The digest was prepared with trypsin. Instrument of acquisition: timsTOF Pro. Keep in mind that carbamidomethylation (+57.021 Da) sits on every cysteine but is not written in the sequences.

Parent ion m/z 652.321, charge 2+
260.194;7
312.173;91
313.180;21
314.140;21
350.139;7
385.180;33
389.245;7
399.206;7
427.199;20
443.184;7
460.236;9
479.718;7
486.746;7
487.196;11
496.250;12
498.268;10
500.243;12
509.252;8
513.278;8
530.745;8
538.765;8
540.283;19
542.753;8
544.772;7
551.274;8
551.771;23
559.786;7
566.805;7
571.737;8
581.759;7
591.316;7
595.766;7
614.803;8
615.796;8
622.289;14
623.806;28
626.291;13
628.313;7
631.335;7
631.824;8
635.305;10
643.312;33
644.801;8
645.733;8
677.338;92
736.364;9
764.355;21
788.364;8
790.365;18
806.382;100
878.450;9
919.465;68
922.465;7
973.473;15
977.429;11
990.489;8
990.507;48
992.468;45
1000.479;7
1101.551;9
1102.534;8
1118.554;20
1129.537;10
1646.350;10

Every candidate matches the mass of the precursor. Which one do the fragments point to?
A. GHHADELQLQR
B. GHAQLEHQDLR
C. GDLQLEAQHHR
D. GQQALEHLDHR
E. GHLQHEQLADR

Best fit: D
Matched b and y ions stand at 2 for A, 3 for B, 4 for C, 17 for D and 2 for E.

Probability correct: 99%
Peak assignments: 806.382 y6, 677.338 y5, 312.173 y2, 919.465 y7, 990.507 y8, 992.468 b9, 643.312 p-H2O²⁺, 385.180 b4, 623.806 y10²⁺, 314.140 b3, 764.355 b7, 1118.554 y9, 427.199 y3, 540.283 y4, 973.473 y8-NH3, 498.268 b5, 1129.537 b10, 460.236 y7²⁺, 1101.551 y9-NH3, 736.364 a7, 551.274 y9-NH3²⁺, 788.364 y6-H2O, 614.803 y10-H2O²⁺, 486.746 y8-H2O²⁺, 559.786 y9²⁺